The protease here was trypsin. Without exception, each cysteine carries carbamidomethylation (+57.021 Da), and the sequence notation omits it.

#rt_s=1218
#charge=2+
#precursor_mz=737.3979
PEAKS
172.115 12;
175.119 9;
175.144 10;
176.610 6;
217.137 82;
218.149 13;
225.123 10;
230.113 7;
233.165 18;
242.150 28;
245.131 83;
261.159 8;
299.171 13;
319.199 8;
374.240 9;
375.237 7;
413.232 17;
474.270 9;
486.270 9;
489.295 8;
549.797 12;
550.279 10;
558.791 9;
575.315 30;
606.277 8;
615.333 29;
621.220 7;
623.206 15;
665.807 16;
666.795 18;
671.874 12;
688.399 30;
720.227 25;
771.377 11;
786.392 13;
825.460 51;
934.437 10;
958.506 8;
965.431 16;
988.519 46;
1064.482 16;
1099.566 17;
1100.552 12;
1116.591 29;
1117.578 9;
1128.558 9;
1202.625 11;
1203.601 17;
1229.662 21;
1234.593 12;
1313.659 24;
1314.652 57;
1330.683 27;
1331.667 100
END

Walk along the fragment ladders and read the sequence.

Precursor record: m/z 737.3979 | charge 2+ | neutral mass 1472.781 Da.

The y ladder begins at 19.018 (water plus a proton) and is read from the C-terminus:
y2 218.149: +199.131 = a gap (could be A + K, in either order)
y4 474.270: +256.121 = a gap consistent with Q + Q
y5 575.315: +101.045 = T
y6 688.399: +113.084 = L/I
y7 825.460: +137.061 = H
y8 988.519: +163.059 = Y
y9 1116.591: +128.072 = Q
y10 1229.662: +113.071 = L/I
End of the y ladder to MH+: 244.13 = a gap (could be F + P, or L/I + M, in either order)

b ladder from the N-terminus, baseline proton = 1.007:
b2 245.131: +244.124 = a gap (could be F + P, or L/I + M, in either order)
b4 486.270: +241.139 = a gap (could be L/I + Q, in either order)
b6 786.392: +300.122 = a gap (could be H + Y, or N + W, in either order)

Sequence with mass gaps: {244.124}LQYHLT{256.121}{199.131}. Read L as L or I.

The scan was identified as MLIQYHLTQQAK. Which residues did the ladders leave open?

The gap of 244.124 is ML, calculated 244.125.
The gap of 256.121 is QQ, calculated 256.117.
The gap of 199.131 is AK, calculated 199.132.
Total: 1472.781 Da calculated, 1472.781 Da from the precursor.

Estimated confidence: high
Explained peaks:
245.13 b2
217.14 a2
825.46 y7
988.52 y8
575.32 y5
688.40 y6
615.33 y10²⁺
1116.59 y9
242.15 internal IQ
1229.66 y10
413.23 y7²⁺
1099.57 y9-NH3
218.15 y2
786.39 b6
671.87 y11²⁺
549.80 y9-H2O²⁺
550.28 y9-NH3²⁺
486.27 b4
474.27 y4
558.79 y9²⁺
230.11 internal TQ